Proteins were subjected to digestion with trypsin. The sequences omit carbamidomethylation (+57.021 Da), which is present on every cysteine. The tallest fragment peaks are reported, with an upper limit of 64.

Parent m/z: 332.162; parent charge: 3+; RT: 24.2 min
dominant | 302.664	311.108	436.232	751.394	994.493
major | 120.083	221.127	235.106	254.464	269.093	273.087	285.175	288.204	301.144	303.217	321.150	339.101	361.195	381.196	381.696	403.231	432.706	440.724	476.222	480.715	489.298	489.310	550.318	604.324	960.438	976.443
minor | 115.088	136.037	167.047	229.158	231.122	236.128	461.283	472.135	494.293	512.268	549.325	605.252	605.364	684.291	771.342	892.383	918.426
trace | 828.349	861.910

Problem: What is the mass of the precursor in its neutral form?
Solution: The calculation (m/z − 1.00728) × 3 returns 993.464 Da.

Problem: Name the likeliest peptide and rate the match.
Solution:
  NEFDWRK (prob. 0.99)

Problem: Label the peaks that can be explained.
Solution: {"120.083": "immonium F", "302.664": "y4++", "303.217": "y2", "440.724": "y6++", "489.298": "y3", "604.324": "y4", "751.394": "y5"}

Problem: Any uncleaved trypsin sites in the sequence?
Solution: 1 missed, following R6.